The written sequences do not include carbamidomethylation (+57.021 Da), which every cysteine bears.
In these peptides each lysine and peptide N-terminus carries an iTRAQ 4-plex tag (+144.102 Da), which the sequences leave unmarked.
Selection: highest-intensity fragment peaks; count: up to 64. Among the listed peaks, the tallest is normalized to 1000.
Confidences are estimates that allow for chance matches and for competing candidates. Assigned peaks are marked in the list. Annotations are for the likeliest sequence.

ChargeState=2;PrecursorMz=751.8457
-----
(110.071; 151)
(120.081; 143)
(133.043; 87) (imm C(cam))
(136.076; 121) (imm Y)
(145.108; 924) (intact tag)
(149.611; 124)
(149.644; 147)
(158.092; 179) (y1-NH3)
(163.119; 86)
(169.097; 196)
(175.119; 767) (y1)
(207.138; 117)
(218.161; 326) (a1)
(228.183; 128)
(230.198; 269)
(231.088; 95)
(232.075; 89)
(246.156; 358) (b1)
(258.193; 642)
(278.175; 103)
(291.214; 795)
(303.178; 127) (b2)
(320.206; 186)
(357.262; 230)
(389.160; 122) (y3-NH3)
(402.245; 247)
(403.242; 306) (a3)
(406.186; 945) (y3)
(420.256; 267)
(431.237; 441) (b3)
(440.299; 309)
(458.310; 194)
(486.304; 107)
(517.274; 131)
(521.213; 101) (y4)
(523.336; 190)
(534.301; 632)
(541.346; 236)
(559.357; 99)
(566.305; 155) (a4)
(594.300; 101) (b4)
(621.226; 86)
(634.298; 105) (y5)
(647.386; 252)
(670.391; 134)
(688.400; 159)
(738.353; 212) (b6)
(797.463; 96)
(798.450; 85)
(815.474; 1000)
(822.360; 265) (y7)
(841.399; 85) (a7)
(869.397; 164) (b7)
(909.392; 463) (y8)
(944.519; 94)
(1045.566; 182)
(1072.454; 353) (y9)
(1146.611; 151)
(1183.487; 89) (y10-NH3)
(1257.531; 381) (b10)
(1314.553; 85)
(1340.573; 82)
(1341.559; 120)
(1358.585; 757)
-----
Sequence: TGQYSGMLDCAR [99%]
Modified residues: only the fixed ones; Chemical formula: C58[13C]3H99N18[15N]O21S2; Share of listed intensity explained: 44%; Source protein: Mitochondrial adenyl nucleotide antiporter SLC25A25 (Slc25a25, A2ASZ8); Location: 313-324; Species: Mus musculus; Neutral mass: 1501.677 Da

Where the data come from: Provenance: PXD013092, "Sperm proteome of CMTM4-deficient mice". Sampled organism(s): Mus musculus. Sample conditions: material: sperm; itraq mix: Cmtm4 knockout and wild type. Enzyme used for proteolysis: trypsin. Which instrument? Q Exactive.